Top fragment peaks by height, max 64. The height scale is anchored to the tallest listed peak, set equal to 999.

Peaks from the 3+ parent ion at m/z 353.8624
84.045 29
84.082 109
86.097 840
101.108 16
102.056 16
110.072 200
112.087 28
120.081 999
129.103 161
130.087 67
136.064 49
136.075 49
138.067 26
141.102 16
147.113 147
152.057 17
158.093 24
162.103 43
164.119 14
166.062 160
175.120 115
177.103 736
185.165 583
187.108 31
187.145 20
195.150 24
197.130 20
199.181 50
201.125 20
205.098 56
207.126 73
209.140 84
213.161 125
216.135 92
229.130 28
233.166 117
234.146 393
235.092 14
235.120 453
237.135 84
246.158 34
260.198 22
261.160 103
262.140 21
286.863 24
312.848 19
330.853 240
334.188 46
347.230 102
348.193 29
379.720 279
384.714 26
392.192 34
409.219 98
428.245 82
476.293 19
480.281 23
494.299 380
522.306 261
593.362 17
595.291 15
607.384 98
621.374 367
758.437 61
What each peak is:
- 175.120: y1 +R
- 246.158: y2 +A
- 409.219: y3 +Y
- 522.306: y4 +I
- 621.374: y5 +V
- 758.437: y6 +H
- 379.720: y6^2
- 428.245: y7^2 +P
- 205.098: b2 +GF
- 158.093: y1-NH3
- 229.130: y2-NH3
- 392.192: y3-NH3
- 177.103: a2
- 348.193: precursor-NH3^3
- 185.165: internal-VI-CO
- 207.126: internal-PH-CO
- 209.140: internal-HV-CO
- 213.161: internal-VI
- 235.120: internal-PH
- 237.135: internal-HV
- 334.188: internal-PHV
- 86.097: imm. L/I
- 110.072: imm. H
- 112.087: imm. R-NH3
- 120.081: imm. F
- 136.075: imm. Y
Shortlist:
  GFPHVIYAR [0.99]
Modifications: none | Monoisotopic mass: 1058.5661 Da | Share of listed intensity explained: 68% | Cleavages seen: 7 of 8 | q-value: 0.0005 | From protein: Mothers against decapentaplegic homolog 4 (SMAD4, Q13485) | Protein positions: 89-97 | Precursor neutral mass: 1058.565 Da | Order not shown by the fragments: G1-F2

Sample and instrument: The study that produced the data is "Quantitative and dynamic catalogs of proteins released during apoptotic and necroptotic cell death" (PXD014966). Sample: Homo sapiens. Sample conditions: time: 1 h; method: label-free. Proteolysis was carried out with trypsin. The method of fragmentation was HCD.